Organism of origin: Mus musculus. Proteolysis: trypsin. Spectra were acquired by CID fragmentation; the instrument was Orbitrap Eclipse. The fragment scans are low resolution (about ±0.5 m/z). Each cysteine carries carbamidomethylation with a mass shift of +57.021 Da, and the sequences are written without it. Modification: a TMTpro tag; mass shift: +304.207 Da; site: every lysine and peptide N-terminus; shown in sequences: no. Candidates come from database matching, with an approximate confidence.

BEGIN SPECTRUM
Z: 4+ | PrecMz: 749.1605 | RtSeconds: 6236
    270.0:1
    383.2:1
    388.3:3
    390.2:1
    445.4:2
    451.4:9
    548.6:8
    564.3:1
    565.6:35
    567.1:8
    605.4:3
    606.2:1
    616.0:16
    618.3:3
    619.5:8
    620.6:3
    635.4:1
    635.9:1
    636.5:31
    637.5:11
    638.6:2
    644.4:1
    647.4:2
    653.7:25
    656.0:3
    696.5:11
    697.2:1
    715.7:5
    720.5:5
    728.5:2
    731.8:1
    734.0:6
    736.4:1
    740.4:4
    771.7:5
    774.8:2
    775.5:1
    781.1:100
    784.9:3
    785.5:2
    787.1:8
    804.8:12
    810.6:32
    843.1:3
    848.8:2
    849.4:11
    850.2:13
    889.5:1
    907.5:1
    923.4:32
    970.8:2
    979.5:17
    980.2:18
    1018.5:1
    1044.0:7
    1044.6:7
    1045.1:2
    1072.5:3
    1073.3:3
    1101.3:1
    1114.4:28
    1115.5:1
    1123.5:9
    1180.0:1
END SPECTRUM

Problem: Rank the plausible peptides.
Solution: EDDKLTEEEFIEGTLANK
ID confidence: 99%

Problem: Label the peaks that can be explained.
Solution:
y1+: 451.4
y2+: 565.6
b5++: 605.4
y3-NH3+: 619.5
y3-NH3+ M+1: 620.6
y3+: 636.5
y3+ M+1: 637.5
b6++: 656.0
b7++: 720.5
b9++: 849.4
b10++: 923.4
b11-H2O++: 970.8
b11++: 979.5
b13++: 1072.5
b14-H2O++: 1114.4
b14++: 1123.5

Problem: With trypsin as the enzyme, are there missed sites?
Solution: The peptide has 1, after K4.